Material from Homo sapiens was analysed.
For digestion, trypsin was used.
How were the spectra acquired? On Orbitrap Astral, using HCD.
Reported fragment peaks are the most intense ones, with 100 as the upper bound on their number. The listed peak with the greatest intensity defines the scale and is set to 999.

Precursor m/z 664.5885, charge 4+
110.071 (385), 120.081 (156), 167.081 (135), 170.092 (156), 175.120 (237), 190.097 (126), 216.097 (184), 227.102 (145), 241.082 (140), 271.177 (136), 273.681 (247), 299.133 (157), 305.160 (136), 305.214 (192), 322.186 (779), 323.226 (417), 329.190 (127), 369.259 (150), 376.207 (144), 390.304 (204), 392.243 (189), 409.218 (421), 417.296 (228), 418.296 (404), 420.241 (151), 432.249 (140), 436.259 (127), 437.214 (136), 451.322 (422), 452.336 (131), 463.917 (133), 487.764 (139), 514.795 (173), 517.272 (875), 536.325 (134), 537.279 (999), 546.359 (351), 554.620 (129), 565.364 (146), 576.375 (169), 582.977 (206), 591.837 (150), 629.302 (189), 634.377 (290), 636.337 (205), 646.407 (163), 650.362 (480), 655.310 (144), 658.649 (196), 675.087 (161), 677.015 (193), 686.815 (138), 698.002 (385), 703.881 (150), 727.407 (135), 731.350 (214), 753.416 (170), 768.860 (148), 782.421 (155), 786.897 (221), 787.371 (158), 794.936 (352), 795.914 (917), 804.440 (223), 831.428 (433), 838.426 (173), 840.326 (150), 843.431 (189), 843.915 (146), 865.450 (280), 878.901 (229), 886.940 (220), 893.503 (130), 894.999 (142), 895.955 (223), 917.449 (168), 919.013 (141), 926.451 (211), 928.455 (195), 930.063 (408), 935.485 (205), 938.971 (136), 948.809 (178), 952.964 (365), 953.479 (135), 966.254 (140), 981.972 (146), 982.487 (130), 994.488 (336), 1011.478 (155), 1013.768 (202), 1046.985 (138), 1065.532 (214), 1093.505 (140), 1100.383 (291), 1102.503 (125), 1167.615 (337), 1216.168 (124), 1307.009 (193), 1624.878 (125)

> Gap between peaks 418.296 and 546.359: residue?
The spacing comes out at 128.063. That corresponds to glutamine (Q), residue mass 128.059.

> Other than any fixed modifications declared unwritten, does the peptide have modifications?
Yes (a TMTpro tag on the N-terminus).

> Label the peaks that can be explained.
175.120 = y1 +R, 322.186 = y2 +F, 409.218 = y3 +S, 537.279 = y4 +Q, 650.362 = y5 +L, 376.207 = y6^2 +T, 865.450 = y7 +N, 994.488 = y8 +E, 1065.532 = y9 +A, 926.451 = y15^2, 418.296 = b1 +(tmtpro)-L, 546.359 = b2 +Q, 804.440 = b4 +EE, 935.485 = b5 +M, 795.914 = b10^2, 831.428 = b11^2 +A, 895.955 = b12^2 +E, 952.964 = b13^2 +N, 305.160 = y2-NH3, 731.350 = y12-H2O^2, 917.449 = y15-H2O^2, 981.972 = y16-H2O^2, 1046.985 = y17-NH3^2, 786.897 = b10-H2O^2, 886.940 = b12-H2O^2, 390.304 = a1, 120.081 = imm(F), 305.214 = whole tag

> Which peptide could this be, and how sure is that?
(tmtpro)-LQEEMLQREEAENTLQSFR, 0.99

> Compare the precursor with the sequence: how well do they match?
Since the calculated m/z is 664.5896, the error works out to -1.7 ppm.

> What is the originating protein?
Vimentin (VIM, P08670), residues 189 to 207.

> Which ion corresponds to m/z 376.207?
The peak at m/z 376.207 comes from y6^2, that is, the last 6 residues (TLQSFR), charge 2+.

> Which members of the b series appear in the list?
b1, b2, b4, b5, b10, b11, b12 and b13.